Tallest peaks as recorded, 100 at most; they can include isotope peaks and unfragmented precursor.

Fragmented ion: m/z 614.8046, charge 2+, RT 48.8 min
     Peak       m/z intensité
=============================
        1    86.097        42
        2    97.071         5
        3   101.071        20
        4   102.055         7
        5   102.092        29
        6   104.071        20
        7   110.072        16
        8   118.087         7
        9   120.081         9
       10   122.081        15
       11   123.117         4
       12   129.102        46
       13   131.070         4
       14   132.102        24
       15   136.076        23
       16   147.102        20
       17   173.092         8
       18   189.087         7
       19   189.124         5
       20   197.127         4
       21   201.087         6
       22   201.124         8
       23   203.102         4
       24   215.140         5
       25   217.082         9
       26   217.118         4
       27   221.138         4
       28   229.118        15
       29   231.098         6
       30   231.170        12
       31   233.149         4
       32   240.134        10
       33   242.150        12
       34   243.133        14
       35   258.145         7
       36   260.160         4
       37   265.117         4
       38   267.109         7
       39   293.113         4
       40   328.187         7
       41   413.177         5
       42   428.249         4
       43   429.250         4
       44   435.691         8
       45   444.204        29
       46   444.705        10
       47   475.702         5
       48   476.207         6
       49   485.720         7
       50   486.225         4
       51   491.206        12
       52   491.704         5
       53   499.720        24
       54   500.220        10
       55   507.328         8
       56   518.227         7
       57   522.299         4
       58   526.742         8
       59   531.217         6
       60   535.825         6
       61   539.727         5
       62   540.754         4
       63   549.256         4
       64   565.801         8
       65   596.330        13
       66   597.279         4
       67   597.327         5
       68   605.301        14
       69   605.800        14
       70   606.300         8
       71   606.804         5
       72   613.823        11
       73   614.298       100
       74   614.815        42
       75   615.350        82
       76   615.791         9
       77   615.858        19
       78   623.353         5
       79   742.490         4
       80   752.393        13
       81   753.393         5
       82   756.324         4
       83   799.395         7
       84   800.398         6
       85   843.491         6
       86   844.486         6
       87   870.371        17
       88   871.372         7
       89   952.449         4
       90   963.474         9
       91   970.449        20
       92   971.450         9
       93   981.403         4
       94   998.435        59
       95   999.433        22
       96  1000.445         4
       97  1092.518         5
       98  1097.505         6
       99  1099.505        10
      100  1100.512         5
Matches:
  YERYSGNQVL [99%]
Calculated mass: 1227.5884 Da; Mass error: +5.1 ppm; Explained intensity: 27%; Bonds covered: 5 of 9; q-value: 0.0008; Protein: Rap guanine nucleotide exchange factor 6 (RAPGEF6, Q8TEU7); Organism: Homo sapiens
Assigned peaks: 132.102 = y1, 231.170 = y2, 293.113 = b2, 756.324 = b6, 870.371 = b7, 435.691 = b7++, 998.435 = b8, 499.720 = b8++, 1097.505 = b9, 549.256 = b9++, 981.403 = b8-NH3, 491.206 = b8-NH3++, 265.117 = a2, 86.097 = immonium L/I, 101.071 = immonium Q, 102.055 = immonium E, 136.076 = immonium Y, 491.704 = b8-NH3++ iso1, 500.220 = b8++ iso1, 871.372 = b7 iso1, 999.433 = b8 iso1, 1000.445 = b8 iso2

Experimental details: Organism: Homo sapiens. The workflow contained no protease digestion step. The fragmentation method was HCD, and the measurements were made on Q Exactive.